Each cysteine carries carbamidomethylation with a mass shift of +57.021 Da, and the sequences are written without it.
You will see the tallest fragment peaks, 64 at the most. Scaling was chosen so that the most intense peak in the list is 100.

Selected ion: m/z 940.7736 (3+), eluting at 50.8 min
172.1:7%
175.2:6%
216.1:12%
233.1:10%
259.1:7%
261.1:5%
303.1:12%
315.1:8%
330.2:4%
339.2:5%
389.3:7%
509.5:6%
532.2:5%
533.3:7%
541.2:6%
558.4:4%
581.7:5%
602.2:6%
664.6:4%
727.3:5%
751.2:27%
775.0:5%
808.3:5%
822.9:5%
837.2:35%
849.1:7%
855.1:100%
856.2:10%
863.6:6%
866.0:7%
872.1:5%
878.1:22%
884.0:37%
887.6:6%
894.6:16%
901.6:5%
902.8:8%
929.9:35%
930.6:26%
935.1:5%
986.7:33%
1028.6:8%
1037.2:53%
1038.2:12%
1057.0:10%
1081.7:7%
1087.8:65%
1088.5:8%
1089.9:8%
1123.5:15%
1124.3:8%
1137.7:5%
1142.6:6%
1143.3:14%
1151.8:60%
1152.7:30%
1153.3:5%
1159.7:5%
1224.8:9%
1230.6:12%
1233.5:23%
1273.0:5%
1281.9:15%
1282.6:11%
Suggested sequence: GNSPYGATTIADGDGSRQPSEVELDGAR [near certain, 99%]
Elemental formula: C115H182N36O47
Explained intensity: 61%
Neutral mass: 2819.299 Da
Order taken from the database: G1-N2, G15-D25, G26-A27
Peak annotations: 855.1: y(25)+++, 1087.8: y(21)++, 1151.8: y(23)++, 1037.2: y(20)++, 884.0: y(26)+++, 837.2: y(16)++, 929.9: y(18)++, 986.7: y(19)++, 751.2: y(14)++, 1233.5: y(24)++, 894.6: y(17)++, 1123.5: y(22)++, 1281.9: y(25)++, 303.1: y(3), 259.1: b(3), 866.0: b(18)-H2O++, 172.1: b(2), 175.2: y(1), 339.2: b(4)-NH3, 808.3: y(15)++

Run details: Species of origin: Methylorubrum extorquens PA1. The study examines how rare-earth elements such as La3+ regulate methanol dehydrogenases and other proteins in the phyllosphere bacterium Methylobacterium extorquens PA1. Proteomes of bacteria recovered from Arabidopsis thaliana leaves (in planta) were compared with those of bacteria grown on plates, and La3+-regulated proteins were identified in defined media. Recorded for this sample: strain: PA1; material: bacterial cells; setting: in planta (Arabidopsis thaliana phyllosphere). Proteins were subjected to digestion with trypsin. Fragmentation was carried out by HCD, with Orbitrap Fusion as the instrument. Fragment tolerance: 0.5 m/z.